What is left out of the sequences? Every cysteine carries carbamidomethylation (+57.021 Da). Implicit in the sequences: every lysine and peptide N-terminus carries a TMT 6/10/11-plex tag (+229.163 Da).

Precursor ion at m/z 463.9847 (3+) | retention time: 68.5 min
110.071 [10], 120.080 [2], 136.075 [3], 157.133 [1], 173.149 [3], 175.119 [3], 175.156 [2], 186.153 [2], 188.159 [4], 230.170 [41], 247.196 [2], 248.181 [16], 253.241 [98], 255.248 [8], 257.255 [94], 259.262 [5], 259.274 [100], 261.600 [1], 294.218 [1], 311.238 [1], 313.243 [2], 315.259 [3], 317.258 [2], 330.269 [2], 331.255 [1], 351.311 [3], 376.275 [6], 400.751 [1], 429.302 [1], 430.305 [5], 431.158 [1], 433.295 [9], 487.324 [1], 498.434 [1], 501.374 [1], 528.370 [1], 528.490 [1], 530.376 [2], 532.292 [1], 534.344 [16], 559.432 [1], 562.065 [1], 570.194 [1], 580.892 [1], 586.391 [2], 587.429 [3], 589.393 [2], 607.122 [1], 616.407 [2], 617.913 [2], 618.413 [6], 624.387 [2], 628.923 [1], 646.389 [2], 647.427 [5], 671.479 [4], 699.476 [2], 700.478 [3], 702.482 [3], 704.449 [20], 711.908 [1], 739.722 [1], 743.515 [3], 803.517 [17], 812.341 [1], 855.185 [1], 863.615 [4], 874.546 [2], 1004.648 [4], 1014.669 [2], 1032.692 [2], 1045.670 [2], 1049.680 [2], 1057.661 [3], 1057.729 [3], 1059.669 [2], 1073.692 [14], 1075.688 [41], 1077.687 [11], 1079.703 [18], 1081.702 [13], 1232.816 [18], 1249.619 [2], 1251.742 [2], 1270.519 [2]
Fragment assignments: y1+ at 376.275 | y2+ at 433.295 | y3+ at 534.344 | y4+ at 647.427 | y5+ at 704.449 | y6+ at 803.517 | b1+ at 587.429 | b1++ at 294.218 | b3+ at 743.515 | b6+ at 1014.669 | a1+ at 559.432 | intact tag at 230.170
Peptide call: KVGITGK [probable, 90%]
Molecular formula: C55[13C]12H119N12[15N]3O15; Precursor error: -0.1 ppm; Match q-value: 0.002; Protein: Large subunit ribosomal protein L37Ae (MGAL_10B028902, A0A8B6EP29); Position in protein: 7-13; Protein's organism: Mytilus galloprovincialis; Neutral mass: 1388.932 Da; Order not shown by the fragments: none

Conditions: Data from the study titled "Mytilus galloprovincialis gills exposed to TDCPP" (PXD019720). The sample material stems from Mytilus galloprovincialis. The sample: run type: fraction series; material: gills; mixed conditions: control, solvent control (acetone) and TDCPP 10 µg/L at 7 and 28 days; extract: high pH reversed-phase peptide fraction; fraction: fraction 8. The protease here was trypsin. Mass spectrometer: LTQ Orbitrap Elite.